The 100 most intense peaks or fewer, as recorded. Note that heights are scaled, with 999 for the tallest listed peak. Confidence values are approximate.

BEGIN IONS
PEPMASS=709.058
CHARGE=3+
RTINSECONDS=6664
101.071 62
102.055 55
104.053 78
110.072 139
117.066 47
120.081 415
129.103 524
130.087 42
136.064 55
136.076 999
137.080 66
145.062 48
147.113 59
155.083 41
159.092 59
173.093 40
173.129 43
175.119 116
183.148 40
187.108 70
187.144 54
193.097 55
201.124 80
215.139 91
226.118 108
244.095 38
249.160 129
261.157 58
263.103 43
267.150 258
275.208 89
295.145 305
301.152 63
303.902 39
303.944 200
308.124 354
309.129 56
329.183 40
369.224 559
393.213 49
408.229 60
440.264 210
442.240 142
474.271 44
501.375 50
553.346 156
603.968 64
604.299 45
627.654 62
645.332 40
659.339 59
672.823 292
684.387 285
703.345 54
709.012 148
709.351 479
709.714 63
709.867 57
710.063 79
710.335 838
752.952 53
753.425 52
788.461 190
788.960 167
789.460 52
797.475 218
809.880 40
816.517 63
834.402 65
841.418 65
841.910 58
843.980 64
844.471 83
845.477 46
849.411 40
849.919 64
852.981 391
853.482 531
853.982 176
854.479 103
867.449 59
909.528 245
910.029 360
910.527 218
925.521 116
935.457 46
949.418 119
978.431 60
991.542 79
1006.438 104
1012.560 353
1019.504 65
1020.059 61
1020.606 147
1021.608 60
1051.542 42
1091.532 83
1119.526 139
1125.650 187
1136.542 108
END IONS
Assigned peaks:
147.113	y1 +K
275.208	y2 +K
501.375	y4 +LL
816.517	y7 +LSD
1020.606	y9 +GF
752.952	y13 2+
788.461	y14 2+ +A
852.981	y15 2+ +E
909.528	y16 2+ +I
145.062	b2 +SG
308.124	b3 +Y
129.103	y1-H2O
130.087	y1-NH3
843.980	y15-H2O 2+
844.471	y15-NH3 2+
703.345	b13-NH3 2+
117.066	a2
102.055	immonium E
120.081	immonium F
136.076	immonium Y
137.080	immonium Y isotope
309.129	b3 isotope
788.960	y14 2+ isotope
789.460	y14 2+ 2nd isotope
853.482	y15 2+ isotope
853.982	y15 2+ 2nd isotope
854.479	y15 2+ 3rd isotope
910.029	y16 2+ isotope
910.527	y16 2+ 2nd isotope
1021.608	y9 isotope
Leading candidate: SGYIEANELKGFLSDLLKK, confident
Mods: none
Elemental formula: C97H157N23O30
Explained intensity: 41%
Source protein: Calretinin (Calb2, Q08331)
Protein positions: 124-142
Organism: Mus musculus
Precursor neutral mass: 2124.152 Da
Order taken from the database: S1-G2, N7-K10, G11-F12, L13-D15

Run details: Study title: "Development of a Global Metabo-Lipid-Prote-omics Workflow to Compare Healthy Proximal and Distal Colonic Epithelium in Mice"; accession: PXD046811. Sample species: Mus musculus. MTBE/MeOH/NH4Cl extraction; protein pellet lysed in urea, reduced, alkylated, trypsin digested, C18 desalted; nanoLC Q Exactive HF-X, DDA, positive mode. Experimental condition: genotype: wild type; health: healthy. Peptides were produced with trypsin as the protease. The spectra come from Q Exactive HF-X, and fragmentation was by HCD.